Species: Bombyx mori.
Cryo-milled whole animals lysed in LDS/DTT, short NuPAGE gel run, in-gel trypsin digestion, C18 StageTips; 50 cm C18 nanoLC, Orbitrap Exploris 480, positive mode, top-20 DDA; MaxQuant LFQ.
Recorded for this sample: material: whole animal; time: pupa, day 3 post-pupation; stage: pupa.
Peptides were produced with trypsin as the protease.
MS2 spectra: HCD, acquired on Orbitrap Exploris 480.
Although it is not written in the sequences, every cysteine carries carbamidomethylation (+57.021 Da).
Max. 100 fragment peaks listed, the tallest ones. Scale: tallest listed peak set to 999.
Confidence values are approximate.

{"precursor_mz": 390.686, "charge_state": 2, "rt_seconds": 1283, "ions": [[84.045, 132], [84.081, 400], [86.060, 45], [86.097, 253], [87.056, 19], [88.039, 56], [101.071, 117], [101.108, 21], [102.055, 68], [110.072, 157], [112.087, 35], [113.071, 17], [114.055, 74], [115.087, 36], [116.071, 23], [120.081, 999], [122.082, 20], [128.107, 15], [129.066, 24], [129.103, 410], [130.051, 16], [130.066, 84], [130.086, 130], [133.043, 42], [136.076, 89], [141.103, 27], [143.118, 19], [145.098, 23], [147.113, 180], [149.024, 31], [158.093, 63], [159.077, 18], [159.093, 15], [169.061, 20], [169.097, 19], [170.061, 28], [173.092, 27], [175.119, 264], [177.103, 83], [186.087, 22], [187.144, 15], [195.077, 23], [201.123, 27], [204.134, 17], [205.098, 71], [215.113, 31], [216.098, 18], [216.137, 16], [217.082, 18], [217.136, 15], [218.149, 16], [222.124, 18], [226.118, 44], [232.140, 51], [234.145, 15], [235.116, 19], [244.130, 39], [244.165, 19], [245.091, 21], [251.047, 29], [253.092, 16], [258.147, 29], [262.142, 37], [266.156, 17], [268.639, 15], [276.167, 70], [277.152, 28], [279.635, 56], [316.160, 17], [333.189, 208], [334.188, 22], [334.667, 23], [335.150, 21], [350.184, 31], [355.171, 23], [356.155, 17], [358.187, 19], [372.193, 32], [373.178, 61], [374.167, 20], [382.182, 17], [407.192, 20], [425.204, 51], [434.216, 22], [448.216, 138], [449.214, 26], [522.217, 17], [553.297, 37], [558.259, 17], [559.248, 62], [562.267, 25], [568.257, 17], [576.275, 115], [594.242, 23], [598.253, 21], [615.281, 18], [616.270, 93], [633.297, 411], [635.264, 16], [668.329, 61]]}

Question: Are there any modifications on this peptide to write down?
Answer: No, none to report.

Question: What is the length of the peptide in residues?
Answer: The peptide is 7 residues long.

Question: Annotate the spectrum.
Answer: 175.119 y1; 232.140 y2; 333.189 y3; 448.216 y4; 576.275 y5; 633.297 y6; 205.098 b2; 158.093 y1-NH3; 215.113 y2-NH3; 316.160 y3-NH3; 216.098 y4-NH3 2+; 558.259 y5-H2O; 559.248 y5-NH3; 279.635 y5-H2O 2+; 615.281 y6-H2O; 616.270 y6-NH3; 177.103 a2; 159.077 internal-TG; 186.087 internal-GQ; 217.082 internal-DT; 84.045 Q-NH3 immonium; 88.039 D immonium; 101.071 Q immonium; 112.087 R-NH3 immonium; 120.081 F immonium

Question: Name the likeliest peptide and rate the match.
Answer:
1. FGQDTGR | confident

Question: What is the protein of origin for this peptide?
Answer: Glycogen debranching enzyme (A0A8R2R4E8), residues 255 to 261; number of other genes with the same peptide: 1.